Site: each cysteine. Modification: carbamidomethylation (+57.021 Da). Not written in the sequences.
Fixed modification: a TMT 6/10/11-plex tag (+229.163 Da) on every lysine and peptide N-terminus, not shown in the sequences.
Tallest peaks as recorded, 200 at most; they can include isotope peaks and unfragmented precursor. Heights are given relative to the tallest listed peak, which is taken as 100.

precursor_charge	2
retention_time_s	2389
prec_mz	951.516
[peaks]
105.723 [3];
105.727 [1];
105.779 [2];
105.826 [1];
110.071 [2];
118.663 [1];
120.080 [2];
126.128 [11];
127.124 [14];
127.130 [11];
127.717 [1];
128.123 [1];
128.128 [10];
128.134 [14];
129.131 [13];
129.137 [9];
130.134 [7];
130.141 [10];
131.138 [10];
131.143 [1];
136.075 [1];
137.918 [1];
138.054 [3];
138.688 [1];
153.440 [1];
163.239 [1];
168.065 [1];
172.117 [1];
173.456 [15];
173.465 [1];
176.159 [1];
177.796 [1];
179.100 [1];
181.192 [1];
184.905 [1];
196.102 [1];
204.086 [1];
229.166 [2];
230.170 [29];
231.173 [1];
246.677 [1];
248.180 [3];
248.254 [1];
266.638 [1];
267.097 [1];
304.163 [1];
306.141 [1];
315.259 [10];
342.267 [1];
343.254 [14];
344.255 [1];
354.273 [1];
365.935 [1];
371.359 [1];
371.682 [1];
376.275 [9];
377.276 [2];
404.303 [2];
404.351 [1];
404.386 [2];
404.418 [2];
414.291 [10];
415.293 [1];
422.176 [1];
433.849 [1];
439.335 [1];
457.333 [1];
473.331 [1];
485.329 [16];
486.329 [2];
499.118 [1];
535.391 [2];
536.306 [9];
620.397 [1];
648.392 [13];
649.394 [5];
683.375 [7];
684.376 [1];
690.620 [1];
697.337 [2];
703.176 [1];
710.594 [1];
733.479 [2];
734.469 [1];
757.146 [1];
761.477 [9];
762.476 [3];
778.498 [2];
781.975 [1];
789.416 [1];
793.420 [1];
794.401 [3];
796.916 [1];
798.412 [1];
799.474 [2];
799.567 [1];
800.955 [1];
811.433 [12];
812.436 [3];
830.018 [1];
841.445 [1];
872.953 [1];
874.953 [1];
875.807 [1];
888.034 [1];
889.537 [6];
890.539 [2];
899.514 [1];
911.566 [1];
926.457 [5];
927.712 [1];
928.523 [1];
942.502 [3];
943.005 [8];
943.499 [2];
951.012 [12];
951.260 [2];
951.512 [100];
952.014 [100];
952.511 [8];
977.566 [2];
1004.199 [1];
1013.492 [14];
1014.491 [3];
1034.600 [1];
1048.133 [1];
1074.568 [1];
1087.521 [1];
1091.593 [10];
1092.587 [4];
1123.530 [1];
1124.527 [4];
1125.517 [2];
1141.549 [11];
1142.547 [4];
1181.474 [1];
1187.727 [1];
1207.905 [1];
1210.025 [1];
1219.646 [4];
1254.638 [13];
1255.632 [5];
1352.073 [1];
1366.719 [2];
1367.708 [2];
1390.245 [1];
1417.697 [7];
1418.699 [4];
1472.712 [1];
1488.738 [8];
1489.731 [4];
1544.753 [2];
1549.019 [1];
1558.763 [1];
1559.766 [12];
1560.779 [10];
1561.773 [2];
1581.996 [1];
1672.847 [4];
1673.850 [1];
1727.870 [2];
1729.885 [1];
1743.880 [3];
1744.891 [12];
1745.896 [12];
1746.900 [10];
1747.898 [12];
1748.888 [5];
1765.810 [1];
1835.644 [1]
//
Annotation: 120.080 is immonium F, 126.128 is reporter ion, 127.124 is reporter ion, 127.130 is reporter ion, 128.123 is reporter ion, 128.128 is reporter ion, 128.134 is reporter ion, 129.131 is reporter ion, 129.137 is reporter ion, 130.134 is reporter ion, 130.141 is reporter ion, 131.138 is reporter ion, 131.143 is reporter ion, 136.075 is immonium Y, 230.170 is tag ion, 231.173 is tag ion isotope, 315.259 is a1, 343.254 is b1, 344.255 is b1 isotope, 376.275 is y1, 377.276 is y1 isotope, 414.291 is b2, 415.293 is b2 isotope, 457.333 is a3, 485.329 is b3, 486.329 is b3 isotope, 536.306 is y2, 620.397 is a4, 648.392 is b4, 649.394 is b4 isotope, 683.375 is y3, 684.376 is y3 isotope, 733.479 is a5, 761.477 is b5, 762.476 is b5 isotope, 793.420 is y4-H2O, 794.401 is y4-NH3, 811.433 is y4, 812.436 is y4 isotope, 889.537 is b6, 890.539 is b6 isotope, 926.457 is y5, 942.502 is p-H2O++, 943.005 is p-NH3++, 943.499 is p-NH3++ isotope, 951.512 is p++, 952.014 is p++ isotope, 952.511 is p++ 2nd isotope, 1013.492 is y6, 1014.491 is y6 isotope, 1074.568 is b8-NH3, 1091.593 is b8, 1092.587 is b8 isotope, 1123.530 is y7-H2O, 1124.527 is y7-NH3, 1141.549 is y7, 1142.547 is y7 isotope, 1219.646 is b9, 1254.638 is y8, 1255.632 is y8 isotope, 1366.719 is b10, 1417.697 is y9, 1418.699 is y9 isotope, 1488.738 is y10, 1489.731 is y10 isotope, 1559.766 is y11, 1560.779 is y11 isotope, 1561.773 is y11 2nd isotope
Putative peptide: IAAYLQSDQFCK (confidence 99%)
Monoisotopic mass: 1901.0123 Da | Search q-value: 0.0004 | Species: Homo sapiens | Order taken from the database: none

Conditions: The sample originates from Homo sapiens. Sample details: material: sperm from semen; clinical group: normal. The proteins had been digested by trypsin. Mass spectrometer Orbitrap Fusion, fragmentation HCD.